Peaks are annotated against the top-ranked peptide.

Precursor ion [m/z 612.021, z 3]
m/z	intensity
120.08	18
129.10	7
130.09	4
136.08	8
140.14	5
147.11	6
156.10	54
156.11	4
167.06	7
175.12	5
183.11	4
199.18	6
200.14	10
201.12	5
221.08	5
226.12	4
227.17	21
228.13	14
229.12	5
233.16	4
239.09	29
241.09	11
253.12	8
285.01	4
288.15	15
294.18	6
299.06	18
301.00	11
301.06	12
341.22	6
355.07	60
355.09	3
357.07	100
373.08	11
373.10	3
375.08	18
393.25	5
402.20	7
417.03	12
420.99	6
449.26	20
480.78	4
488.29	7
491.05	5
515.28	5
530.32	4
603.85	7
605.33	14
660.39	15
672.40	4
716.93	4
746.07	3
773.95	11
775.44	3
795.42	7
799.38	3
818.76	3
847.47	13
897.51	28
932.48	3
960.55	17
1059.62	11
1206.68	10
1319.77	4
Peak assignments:
ion	m/z
y1 +K	147.11
y2 +F	294.18
y3 +V	393.25
y5 +PD	605.33
y7 +NK	847.47
y8 +I	960.55
y8²⁺	480.78
y9 +V	1059.62
y9²⁺	530.32
y10 +F	1206.68
y10²⁺	603.85
y11 +L	1319.77
y11²⁺	660.39
y12²⁺ +I	716.93
y13²⁺ +N	773.95
b2 +SK[Lactyl]	288.15
b3 +N	402.20
b4 +I	515.28
b6 +LF	775.44
y1-H2O	129.10
y1-NH3	130.09
NIL internal	341.22
NILF internal	488.29
imm(F)	120.08
What it could be:
1) SK[Lactyl]NILFVINKPDVFK: 90%
Modifications: lactylation on K2
Elemental formula: C87H140N20O23
Monoisotopic mass: 1833.0400 Da
Share of listed intensity explained: 27%
Measured neutral mass: 1833.041 Da
Order taken from the database: S1-K2, N9-K10, P11-D12

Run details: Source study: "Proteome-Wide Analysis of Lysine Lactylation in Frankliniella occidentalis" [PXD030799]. The analysed material came from Frankliniella sp. BIOUG14947-G11. Sample details: material: whole insect; extract: anti-lactyllysine immunoaffinity enrichment. Proteins were digested with trypsin. Note that the data were acquired on Q Exactive HF with HCD fragmentation.